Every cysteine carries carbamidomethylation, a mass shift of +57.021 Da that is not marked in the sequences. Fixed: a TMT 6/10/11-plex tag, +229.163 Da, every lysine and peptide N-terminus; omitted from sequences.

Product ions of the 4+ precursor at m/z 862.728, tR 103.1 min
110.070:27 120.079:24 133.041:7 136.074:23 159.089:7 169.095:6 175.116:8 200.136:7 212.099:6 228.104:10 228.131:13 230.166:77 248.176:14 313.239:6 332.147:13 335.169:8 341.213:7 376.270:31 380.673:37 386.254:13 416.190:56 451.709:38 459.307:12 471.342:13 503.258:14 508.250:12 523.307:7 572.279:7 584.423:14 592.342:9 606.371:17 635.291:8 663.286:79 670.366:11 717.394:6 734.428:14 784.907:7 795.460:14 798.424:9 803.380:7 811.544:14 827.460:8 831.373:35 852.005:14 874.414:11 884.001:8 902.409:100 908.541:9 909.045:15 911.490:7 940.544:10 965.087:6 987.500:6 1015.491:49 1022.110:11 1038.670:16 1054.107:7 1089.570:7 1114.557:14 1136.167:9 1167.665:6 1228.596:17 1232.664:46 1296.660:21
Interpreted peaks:
  120.079 immonium F
  133.041 immonium C(cam)
  228.131 internal GGI
  230.166 intact tag
  341.213 internal INL
  376.270 y1
  459.307 y2-CH4SO
  503.258 b3
  523.307 y2
  584.423 internal LLK
  606.371 y3-CH4SO
  635.291 a4
  663.286 b4
  670.366 y3
  734.428 y4-CH4SO
  795.460 y10-CH4SO^2+
  798.424 y4
  803.380 a6
  827.460 y10^2+
  831.373 b6
  852.005 y11-CH4SO^2+
  874.414 a7
  884.001 y11^2+
  902.409 b7
  908.541 y12-CH4SO^2+
  909.045 y12-CH4SO^2+ 13C
  940.544 y12^2+
  987.500 a8
  1015.491 b8
  1022.110 y14-CH4SO^2+
  1054.107 y14^2+
  1114.557 b9
  1167.665 y17^2+
  1228.596 b11
  1232.664 y9-CH4SO
  1296.660 y9
Plausible peptides:
1. SGECPAALVGGINLLLKPNTSVQFM(+15.99)K	confident
Molecular formula: C145[13C]12H262N35[15N]3O43S2; Calculated monoisotopic mass: 3446.9238 Da; Intensity explained: 66%; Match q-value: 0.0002

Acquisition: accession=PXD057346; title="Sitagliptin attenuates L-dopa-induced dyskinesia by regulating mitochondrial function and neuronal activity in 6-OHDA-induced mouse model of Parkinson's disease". The sample is from Mus musculus. Striatal proteins digested on S-Trap with trypsin/LysC, TMT 11-plex labelled, pooled, high-pH reversed-phase fractionated into 24 fractions; nanoLC on C18 with Orbitrap Exploris 240 plus FAIMS Pro (CV -45/-60), HCD MS/MS. Sample conditions: run type: fraction series; material: striatum; mixed conditions: vehicle + L-dopa and sitagliptin + L-dopa; fraction: fraction 09. Digested with trypsin. Acquisition details: instrument Orbitrap Exploris 240, fragmentation HCD.